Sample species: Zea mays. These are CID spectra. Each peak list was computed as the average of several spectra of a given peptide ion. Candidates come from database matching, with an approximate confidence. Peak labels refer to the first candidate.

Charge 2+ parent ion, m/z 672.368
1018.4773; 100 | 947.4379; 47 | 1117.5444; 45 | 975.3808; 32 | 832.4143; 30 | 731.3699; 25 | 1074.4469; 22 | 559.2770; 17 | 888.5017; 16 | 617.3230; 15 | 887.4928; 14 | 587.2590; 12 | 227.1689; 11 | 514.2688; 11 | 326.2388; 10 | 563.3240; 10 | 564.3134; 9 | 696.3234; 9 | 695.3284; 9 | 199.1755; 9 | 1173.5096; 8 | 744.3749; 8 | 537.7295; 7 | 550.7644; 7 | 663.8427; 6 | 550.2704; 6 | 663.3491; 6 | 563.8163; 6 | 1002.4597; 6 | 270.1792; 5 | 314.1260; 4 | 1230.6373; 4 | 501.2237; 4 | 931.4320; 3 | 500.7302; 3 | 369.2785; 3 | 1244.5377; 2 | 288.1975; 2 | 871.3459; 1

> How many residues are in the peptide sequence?
Peptide length = 12 residues.

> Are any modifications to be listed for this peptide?
No, there is none to report.

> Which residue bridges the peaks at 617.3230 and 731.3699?
The observed gap, 114.0469, agrees with the residue mass of asparagine (N), 114.0429.

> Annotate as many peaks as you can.
199.1755: a2, 227.1689: b2, 288.1975: y2, 326.2388: b3, 500.7302: y9-H2O^2, 501.2237: y9-NH3^2, 550.2704: y10-H2O^2, 550.7644: y10-NH3^2, 559.2770: y10^2, 617.3230: y5, 663.3491: precursor-H2O^2, 663.8427: precursor-NH3^2, 731.3699: y6, 832.4143: y7, 947.4379: y8, 1018.4773: y9, 1117.5444: y10, 1230.6373: y11

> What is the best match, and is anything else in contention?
{"LLVADTNNNTIR": "99%"}